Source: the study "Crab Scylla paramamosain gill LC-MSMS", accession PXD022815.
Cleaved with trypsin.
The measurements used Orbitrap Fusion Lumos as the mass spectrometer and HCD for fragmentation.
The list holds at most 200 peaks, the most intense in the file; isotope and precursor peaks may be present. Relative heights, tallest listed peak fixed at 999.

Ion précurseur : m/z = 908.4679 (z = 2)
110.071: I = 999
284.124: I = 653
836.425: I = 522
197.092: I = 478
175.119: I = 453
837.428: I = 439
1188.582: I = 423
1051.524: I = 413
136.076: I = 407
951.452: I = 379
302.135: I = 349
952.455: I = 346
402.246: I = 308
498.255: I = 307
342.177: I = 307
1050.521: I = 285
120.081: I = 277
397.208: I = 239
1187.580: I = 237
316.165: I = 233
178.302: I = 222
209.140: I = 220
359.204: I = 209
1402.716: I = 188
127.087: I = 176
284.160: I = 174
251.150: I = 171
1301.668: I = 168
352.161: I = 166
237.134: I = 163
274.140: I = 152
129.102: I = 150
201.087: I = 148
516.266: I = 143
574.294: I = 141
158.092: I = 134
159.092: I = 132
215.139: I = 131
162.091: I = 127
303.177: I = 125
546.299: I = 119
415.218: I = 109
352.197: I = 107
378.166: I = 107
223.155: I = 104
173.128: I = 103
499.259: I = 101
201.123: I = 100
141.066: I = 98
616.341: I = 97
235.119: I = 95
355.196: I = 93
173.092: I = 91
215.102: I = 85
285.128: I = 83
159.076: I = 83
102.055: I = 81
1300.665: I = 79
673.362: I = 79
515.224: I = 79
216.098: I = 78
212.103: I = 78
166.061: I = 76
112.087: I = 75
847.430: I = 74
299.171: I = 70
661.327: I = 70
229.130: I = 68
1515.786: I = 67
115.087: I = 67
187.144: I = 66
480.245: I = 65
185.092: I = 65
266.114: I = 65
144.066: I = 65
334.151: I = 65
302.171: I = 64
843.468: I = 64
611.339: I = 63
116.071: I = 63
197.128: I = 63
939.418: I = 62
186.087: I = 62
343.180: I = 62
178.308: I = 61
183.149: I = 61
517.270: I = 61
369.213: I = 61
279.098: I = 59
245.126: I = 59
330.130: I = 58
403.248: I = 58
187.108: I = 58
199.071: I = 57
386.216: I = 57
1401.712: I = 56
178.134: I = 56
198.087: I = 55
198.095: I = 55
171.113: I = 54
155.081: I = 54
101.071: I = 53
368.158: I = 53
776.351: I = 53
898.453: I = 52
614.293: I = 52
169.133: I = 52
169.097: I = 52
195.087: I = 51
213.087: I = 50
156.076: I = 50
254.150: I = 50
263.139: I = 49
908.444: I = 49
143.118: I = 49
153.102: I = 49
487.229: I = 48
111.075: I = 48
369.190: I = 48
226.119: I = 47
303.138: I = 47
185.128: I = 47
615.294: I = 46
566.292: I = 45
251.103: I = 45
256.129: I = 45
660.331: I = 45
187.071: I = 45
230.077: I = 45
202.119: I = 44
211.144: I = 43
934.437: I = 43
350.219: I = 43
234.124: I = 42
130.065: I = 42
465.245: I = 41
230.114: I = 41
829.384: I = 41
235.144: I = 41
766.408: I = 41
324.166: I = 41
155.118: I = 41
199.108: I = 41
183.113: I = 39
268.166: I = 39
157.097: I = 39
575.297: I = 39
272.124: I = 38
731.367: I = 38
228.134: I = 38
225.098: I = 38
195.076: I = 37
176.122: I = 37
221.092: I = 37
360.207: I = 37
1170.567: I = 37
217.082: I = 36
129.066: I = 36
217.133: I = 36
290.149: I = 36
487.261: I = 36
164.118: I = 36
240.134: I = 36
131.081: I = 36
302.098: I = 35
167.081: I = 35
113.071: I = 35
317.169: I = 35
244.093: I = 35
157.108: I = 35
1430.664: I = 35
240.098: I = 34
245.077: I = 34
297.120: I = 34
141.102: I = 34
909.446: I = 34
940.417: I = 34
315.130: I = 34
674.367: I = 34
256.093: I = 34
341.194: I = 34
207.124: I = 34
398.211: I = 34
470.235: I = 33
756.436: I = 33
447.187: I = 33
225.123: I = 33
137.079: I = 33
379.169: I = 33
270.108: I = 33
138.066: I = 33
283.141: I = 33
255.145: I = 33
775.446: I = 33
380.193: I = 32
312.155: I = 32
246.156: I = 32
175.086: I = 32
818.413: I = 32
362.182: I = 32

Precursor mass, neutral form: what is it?
1814.921 Da = 2 × (m/z − 1.00728).

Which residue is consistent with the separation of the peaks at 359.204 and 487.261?
The step is 128.057; glutamine (Q) has residue mass 128.059 and matches it.

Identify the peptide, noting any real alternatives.
1) [Acetyl]-TASLTLHVDYVSQPSR, 99%

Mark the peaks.
y1 +R = 175.119; y3 +PS = 359.204; y4 +Q = 487.261; y5 +S = 574.294; y6 +V = 673.362; y7 +Y = 836.425; y8 +D = 951.452; y9 +V = 1050.521; y10 +H = 1187.580; y11 +L = 1300.665; y12 +T = 1401.712; b1 +[Acetyl]-T = 144.066; b2 +A = 215.102; b3 +S = 302.135; b4 +L = 415.218; b5 +T = 516.266; b7 +LH = 766.408; y1-H2O = 157.108; y1-NH3 = 158.092; y2-NH3 = 245.126; y3-H2O = 341.194; y3-NH3 = 342.177; y4-NH3 = 470.235; y7-H2O = 818.413; b2-H2O = 197.092; b3-H2O = 284.124; b4-H2O = 397.208; b5-H2O = 498.255; b6-H2O = 611.339; a1 = 116.071; a2 = 187.108; a3 = 274.140; AS-CO internal = 131.081; AS-H2O internal = 141.066; PS-CO internal = 157.097; AS internal = 159.076; PS-H2O internal = 167.081; SL-CO internal = 173.128; SL-H2O internal = 183.113; PS internal = 185.092; LT-CO internal = 187.144; LT-H2O internal = 197.128; SQ-H2O internal = 198.087; SL internal = 201.123; HV-CO internal = 209.140; LT internal = 215.139; SQ internal = 216.098; LH-CO internal = 223.155; QP internal = 226.119; YV-CO internal = 235.144; HV internal = 237.134; DY-CO internal = 251.103; LH internal = 251.150; YV internal = 263.139; DY internal = 279.098; SLT-H2O internal = 284.160; SLT internal = 302.171; LHV internal = 350.219; HVD internal = 352.161; TLH internal = 352.197; VDY internal = 378.166; LHVD internal = 465.245; HVDY internal = 515.224; imm. Q = 101.071; imm. H = 110.071; imm. R-NH3 = 112.087; imm. Y = 136.076; imm. H 13C = 111.075; imm. Y 13C = 137.079; y1 13C = 176.122; b2-H2O 13C = 198.095; b3-H2O 13C = 285.128; b3 13C = 303.138; y3-NH3 13C = 343.180; y3 13C = 360.207; VDY internal 13C = 379.169; b4-H2O 13C = 398.211; b5-H2O 13C = 499.259; b5 13C = 517.270; y5 13C = 575.297; y6 13C = 674.367; y7 13C = 837.428; y8 13C = 952.455

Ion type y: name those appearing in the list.
y1, y3, y4, y5, y6, y7, y8, y9, y10, y11 and y12.

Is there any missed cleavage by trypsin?
The peptide contains none.

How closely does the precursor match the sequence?
We calculate m/z 908.4654, so the error is +2.7 ppm.

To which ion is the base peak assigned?
m/z 110.071 is identified as imm. H, representing the immonium ion of histidine.